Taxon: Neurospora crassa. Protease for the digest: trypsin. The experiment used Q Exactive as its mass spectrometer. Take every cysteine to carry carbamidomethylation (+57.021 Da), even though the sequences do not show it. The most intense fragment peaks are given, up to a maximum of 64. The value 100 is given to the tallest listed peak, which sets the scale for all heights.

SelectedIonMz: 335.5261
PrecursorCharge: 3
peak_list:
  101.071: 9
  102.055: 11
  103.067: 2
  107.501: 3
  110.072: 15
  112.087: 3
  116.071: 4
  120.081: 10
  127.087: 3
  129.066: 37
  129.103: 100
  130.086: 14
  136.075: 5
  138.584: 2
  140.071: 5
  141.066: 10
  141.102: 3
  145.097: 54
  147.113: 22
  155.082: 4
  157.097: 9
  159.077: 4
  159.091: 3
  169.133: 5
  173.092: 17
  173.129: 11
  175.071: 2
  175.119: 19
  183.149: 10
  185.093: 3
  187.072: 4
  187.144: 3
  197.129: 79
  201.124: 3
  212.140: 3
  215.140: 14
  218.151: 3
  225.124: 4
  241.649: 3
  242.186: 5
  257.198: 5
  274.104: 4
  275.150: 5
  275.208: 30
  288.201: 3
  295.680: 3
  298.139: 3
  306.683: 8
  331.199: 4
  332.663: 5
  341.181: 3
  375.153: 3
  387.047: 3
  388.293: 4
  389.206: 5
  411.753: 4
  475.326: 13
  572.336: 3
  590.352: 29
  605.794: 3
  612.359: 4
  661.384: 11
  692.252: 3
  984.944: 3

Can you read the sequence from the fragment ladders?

Precursor neutral mass is 1003.556 Da (m/z 335.5261, charge state 3+).

Starting from water plus a proton (19.018), the y series reads from the C-terminus:
y1 147.113: +128.095 = K
y2 275.208: +128.095 = K
y3 388.293: +113.085 = L/I
y4 475.326: +87.033 = S
y5 590.352: +115.026 = D
y6 661.384: +71.032 = A
From: last y ion; to: whole peptide (MH+); difference: 343.18 = an unread stretch

These singly charged ions give only part of the sequence: [343.18 Da]ADSLKK. Each L may be isoleucine.

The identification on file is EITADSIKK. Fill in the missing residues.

343.18 = EIT (calculated 343.174)
The peptide's calculated mass is 1003.555 Da.

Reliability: confident
Peaks accounted for: 147.113 = y1+ +K, 275.208 = y2+ +K, 388.293 = y3+ +I, 475.326 = y4+ +S, 590.352 = y5+ +D, 295.680 = y5++, 661.384 = y6+ +A, 331.199 = y6++, 129.103 = y1-H2O+, 130.086 = y1-NH3+, 257.198 = y2-H2O+, 572.336 = y5-H2O+, 225.124 = b2-H2O+, 102.055 = a1+, 215.140 = a2+, 274.104 = internal-ADS, 375.153 = internal-TADS